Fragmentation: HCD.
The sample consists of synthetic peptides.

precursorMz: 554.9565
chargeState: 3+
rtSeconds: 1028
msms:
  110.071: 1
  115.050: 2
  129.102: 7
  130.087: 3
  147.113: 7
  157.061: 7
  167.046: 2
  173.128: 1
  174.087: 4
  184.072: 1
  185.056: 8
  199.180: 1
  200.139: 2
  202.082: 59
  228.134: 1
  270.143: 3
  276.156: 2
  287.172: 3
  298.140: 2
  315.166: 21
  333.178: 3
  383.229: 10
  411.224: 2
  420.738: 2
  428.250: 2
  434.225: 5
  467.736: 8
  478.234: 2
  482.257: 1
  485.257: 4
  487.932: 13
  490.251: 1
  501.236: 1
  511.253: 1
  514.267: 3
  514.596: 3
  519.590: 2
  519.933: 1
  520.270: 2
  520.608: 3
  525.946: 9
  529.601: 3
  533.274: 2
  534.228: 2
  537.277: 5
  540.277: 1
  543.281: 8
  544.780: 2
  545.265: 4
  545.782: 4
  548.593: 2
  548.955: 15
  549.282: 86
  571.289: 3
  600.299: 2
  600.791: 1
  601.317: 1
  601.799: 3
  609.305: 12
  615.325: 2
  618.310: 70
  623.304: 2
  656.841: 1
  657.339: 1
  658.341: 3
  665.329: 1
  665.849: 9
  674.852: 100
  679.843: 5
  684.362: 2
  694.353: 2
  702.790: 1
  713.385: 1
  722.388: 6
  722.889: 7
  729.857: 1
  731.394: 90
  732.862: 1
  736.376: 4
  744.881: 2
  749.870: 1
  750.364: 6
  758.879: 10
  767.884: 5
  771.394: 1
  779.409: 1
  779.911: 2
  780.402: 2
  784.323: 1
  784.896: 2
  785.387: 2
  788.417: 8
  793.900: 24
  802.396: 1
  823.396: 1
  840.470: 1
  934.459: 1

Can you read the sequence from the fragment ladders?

From precursor m/z 554.9565 and charge 3+, the neutral mass comes to 1661.848 Da.

y ladder as read from the C-terminus, with water plus a proton (19.018) as the base:
y1 147.113: +128.095 = K
y2 276.156: +129.043 = E
y3 333.178: +57.022 = G
y4 434.225: +101.047 = T
y5 571.289: +137.064 = H
y6 684.362: +113.073 = L/I
y7 840.470: +156.108 = R
Intact peptide (MH+) less the final y ion: 822.38 = a stretch that the mass alone does not identify

b ladder (N-terminus first), start = proton (1.007):
b2 202.082: +201.075 = a gap that may be N + S (this step gives no order)
b3 315.166: +113.084 = L/I
b4 428.250: +113.084 = L/I
b6 694.353: +266.103 = a gap that may be E + H (this step gives no order)
b7 823.396: +129.043 = E

These singly charged ions give only part of the sequence: <gap 201.075>LL<gap 266.103>ERLHTGEK. Mass does not tell L from I, so L stands for either.

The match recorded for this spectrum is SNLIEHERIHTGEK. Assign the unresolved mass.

201.075 = SN (calculated 201.075)
266.103 = EH (calculated 266.102)
Calculated mass 1661.849 Da; observed 1661.848 Da.

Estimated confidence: firm
Ion assignments: imm. H = 110.071 | y1-18 = 129.102 | y1-17 = 130.087 | y1 = 147.113 | a2 = 174.087 | b2-18 = 184.072 | b2-17 = 185.056 | int. NL-28 = 200.139 | b2 = 202.082 | int. NL = 228.134 | y2 = 276.156 | a3 = 287.172 | b3-17 = 298.140 | b3 = 315.166 | y3 = 333.178 | b4-17 = 411.224 | y7^2 = 420.738 | b4 = 428.250 | y4 = 434.225 | y8^2 = 485.257 | y12^3 = 487.932 | b8^2 = 490.251 | y13^3 = 525.946 | y9-18^2 = 544.780 | prec-18^3 = 548.955 | prec-17^3 = 549.282 | y5 = 571.289 | y10-18^2 = 609.305 | b10^2 = 615.325 | y10^2 = 618.310 | b11-18^2 = 656.841 | b11-17^2 = 657.339 | b11^2 = 665.849 | y11^2 = 674.852 | y6 = 684.362 | b6 = 694.353 | y12-18^2 = 722.388 | y12-18^2 isotope = 722.889 | y12^2 = 731.394 | b13-18^2 = 749.870 | b13-17^2 = 750.364 | b13^2 = 758.879 | y13-18^2 = 779.409 | y13^2 = 788.417 | b7 = 823.396 | y7 = 840.470